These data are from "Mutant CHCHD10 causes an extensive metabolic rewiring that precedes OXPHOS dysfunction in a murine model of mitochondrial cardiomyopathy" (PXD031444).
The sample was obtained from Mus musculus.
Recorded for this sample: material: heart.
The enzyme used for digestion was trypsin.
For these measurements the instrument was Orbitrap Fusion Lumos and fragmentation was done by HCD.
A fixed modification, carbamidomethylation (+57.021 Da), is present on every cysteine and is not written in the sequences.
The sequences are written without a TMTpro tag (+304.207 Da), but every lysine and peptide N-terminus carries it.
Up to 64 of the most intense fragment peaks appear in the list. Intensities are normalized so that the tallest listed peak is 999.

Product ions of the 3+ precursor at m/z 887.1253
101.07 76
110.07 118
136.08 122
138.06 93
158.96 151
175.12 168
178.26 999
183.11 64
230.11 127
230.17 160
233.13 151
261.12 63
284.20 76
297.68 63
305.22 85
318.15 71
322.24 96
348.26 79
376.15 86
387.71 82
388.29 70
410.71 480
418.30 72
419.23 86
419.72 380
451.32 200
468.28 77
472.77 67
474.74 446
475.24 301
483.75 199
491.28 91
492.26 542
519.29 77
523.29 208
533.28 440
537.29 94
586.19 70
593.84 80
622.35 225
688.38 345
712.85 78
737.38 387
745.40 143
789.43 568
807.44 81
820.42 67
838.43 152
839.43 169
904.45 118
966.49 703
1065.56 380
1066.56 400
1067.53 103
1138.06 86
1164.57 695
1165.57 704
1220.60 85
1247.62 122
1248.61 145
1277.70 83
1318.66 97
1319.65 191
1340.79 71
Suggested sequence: W[Dioxidation]VDTQVVLAM[Oxidation]PYDTPVPGYR
Estimated confidence: very likely, 90%
Modified residues: dioxidation on W1 and oxidation on M10 | Molecular formula: C115[13C]7H184N26[15N]2O36S | Calculated monoisotopic mass: 2658.3324 Da | Intensity explained: 51% | Bonds covered: 14 of 19 | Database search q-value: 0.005 | Neutral mass: 2658.354 Da
Peak annotations: 1165.57 y10+ M+1 | 966.49 b5+ | 1164.57 y10+ | 789.43 y7+ | 492.26 y4+ | 1066.56 b6+ M+1 | 737.38 b3+ | 1065.56 b6+ | 688.38 y6+ | 475.24 y4-NH3+ | 622.35 b2+ | 523.29 b1+ | 175.12 y1+ | 838.43 b4+ | 136.08 imm. Y | 904.45 y8+ | 1067.53 y9+ | 376.15 int(PYD) | 305.22 cleaved tag | 1277.70 b8+ | 101.07 imm. Q | 284.20 int(VLA) | 318.15 int(PGY) | 820.42 b4-H2O+